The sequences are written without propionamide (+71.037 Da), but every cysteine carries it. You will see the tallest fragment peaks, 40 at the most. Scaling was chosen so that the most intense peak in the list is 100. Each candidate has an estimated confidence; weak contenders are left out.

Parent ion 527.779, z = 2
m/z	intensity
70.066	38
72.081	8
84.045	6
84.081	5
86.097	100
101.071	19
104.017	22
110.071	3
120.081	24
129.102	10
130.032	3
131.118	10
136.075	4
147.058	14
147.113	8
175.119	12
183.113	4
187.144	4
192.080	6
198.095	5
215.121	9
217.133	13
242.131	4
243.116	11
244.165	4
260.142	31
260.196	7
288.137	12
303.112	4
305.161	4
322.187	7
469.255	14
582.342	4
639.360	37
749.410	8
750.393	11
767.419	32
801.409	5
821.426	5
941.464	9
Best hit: LCQGLFFR
How sure: near certain
Share of listed intensity explained: 61%
From protein: Hypoxia up-regulated protein 1 (HYOU1, Q9Y4L1)
Protein positions: 804-811
Neutral mass: 1053.543 Da
Ions assigned:
ion	m/z
immonium Q-NH3	84.045
immonium L/I	86.097
immonium Q	101.071
immonium F	120.081
y1	175.119
a2	260.142
b2	288.137
int. CQ	303.112
y2-NH3	305.161
y2	322.187
y3	469.255
y4	582.342
y5	639.360
y6-NH3	750.393
y6	767.419
y7	941.464

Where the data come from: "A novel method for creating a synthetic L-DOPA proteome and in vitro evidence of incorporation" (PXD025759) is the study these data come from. The material is from Homo sapiens. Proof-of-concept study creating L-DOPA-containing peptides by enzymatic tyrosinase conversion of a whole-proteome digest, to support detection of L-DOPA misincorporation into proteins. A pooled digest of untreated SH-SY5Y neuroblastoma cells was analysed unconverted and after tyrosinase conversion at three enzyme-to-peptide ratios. Experimental condition: strain: SH-SY5Y; material: cell lysate tryptic digest (pooled, untreated cells); treatment: none (unconverted control digest); dose: none. The protease used was trypsin. MS used: Q Exactive.